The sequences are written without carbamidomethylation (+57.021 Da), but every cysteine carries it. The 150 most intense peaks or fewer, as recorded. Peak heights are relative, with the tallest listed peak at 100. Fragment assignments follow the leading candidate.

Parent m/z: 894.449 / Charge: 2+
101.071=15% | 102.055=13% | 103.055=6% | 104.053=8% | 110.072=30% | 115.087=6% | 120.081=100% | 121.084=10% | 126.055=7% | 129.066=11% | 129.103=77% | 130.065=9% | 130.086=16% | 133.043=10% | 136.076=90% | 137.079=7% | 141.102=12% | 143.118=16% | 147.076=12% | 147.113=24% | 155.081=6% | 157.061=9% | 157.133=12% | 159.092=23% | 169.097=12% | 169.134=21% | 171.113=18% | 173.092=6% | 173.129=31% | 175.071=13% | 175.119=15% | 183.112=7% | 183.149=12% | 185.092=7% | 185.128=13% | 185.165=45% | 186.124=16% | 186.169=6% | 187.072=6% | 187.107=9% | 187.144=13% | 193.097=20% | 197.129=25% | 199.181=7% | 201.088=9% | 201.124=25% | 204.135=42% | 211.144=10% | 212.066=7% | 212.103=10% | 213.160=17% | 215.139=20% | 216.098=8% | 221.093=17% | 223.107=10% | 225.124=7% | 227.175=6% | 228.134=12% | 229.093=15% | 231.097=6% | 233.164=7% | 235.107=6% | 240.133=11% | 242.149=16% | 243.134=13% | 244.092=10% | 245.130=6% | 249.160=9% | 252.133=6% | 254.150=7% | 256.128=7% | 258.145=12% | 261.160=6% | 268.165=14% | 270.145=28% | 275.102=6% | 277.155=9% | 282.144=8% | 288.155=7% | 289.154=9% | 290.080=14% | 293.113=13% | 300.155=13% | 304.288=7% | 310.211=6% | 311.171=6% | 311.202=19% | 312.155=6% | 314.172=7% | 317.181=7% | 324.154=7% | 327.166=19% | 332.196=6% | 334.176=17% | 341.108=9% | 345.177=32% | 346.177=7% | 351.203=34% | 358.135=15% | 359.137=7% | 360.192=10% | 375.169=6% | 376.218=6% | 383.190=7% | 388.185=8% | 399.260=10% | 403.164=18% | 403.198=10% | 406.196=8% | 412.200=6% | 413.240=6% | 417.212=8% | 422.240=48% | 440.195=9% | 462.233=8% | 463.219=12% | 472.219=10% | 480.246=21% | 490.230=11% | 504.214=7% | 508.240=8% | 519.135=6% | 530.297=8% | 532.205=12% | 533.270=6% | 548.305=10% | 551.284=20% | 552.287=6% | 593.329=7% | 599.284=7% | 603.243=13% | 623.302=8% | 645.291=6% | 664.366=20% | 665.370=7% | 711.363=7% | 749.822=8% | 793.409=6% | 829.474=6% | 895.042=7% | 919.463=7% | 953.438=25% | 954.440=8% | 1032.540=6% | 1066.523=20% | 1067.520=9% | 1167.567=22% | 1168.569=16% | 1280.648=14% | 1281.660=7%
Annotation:
  147.113 y1
  204.135 y2
  351.203 y3
  422.240 y4
  551.284 y5
  664.366 y6
  793.409 y7
  953.438 y8
  1066.523 y9
  1167.567 y10
  1280.648 y11
  175.071 b2
  288.155 b3
  345.177 b4
  508.240 b5
  129.103 y1-H2O
  130.086 y1-NH3
  186.124 y2-H2O
  187.107 y2-NH3
  334.176 y3-NH3
  533.270 y5-H2O
  157.061 b2-H2O
  270.145 b3-H2O
  327.166 b4-H2O
  490.230 b5-H2O
  147.076 a2
  317.181 a4
  480.246 a5
  240.133 internal-SLG-H2O
  258.145 internal-SLG
  314.172 internal-LEA
  375.169 internal-TIC
  403.164 internal-ICE
  504.214 internal-TICE
  532.205 internal-CELE
  102.055 imm. E
  120.081 imm. F
  133.043 imm. C(cam)
  136.076 imm. Y
  121.084 imm. F 13C
  137.079 imm. Y 13C
  346.177 b4 13C
  552.287 y5 13C
  665.370 y6 13C
  954.440 y8 13C
  1067.520 y9 13C
  1168.569 y10 13C
  1281.660 y11 13C
Interpretation: SSLGYLTICELEAFGK
Conf.: very strong
Competing matches: none found
Chemical formula: C80H126N18O26S
Theoretical neutral mass: 1786.8811 Da
Share of listed intensity explained: 46%
Neutral mass: 1786.883 Da
Order taken from the database: none
Likely interfering peptide: VINNEFGIEEGLMTTIHAYTATQK, charge 3, m/z 894.11; its peaks: b2 213.160, y3 376.218, y5 548.305, y6 711.363, y8 919.463, y9 1032.540

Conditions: Species sampled: Macrostomum lignano. Sample details: strain: DV1. Proteins were proteolysed with trypsin. MS instrument: Q Exactive | fragmentation: HCD.